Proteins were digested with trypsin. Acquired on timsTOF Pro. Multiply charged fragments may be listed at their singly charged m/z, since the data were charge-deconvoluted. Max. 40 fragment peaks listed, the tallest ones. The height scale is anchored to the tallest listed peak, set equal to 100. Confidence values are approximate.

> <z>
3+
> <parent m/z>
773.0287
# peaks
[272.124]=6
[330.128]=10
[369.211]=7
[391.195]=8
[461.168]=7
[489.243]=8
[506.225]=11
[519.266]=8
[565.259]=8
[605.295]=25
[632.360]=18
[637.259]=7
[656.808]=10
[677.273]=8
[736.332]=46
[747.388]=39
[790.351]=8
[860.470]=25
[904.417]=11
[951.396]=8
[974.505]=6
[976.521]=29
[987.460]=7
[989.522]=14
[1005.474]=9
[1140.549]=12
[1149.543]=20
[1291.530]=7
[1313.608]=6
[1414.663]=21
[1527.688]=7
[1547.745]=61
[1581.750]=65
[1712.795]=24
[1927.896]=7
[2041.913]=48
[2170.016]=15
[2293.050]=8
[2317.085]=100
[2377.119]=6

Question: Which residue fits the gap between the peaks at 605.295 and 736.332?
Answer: Here the gap is 131.037, a match for methionine (M) with its residue mass of 131.040.

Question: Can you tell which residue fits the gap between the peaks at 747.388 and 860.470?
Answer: The residue matching the gap of 113.082 is leucine or isoleucine (L/I), residue mass 113.084.

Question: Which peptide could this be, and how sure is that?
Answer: {"FKDDVMPATYC[Carbamidomethyl]EIDLDKEK": 0.99}

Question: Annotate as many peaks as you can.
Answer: 330.128 internal DDV | 391.195 b3 | 461.168 internal DDVM | 506.225 b4 | 605.295 b5 | 632.360 y5 | 656.808 y10 2+ | 736.332 b6 | 747.388 y6 | 860.470 y7 | 904.417 b8 | 987.460 b9-H2O | 989.522 y8 | 1005.474 b9 | 1149.543 y9 | 1581.750 y13 | 1712.795 y14 | 2041.913 b17 | 2170.016 y18 | 2317.085 precursor

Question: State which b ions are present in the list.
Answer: b3, b4, b5, b6, b8, b9 and b17.

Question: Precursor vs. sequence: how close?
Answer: The expected m/z is 773.0291, making the error -0.5 ppm.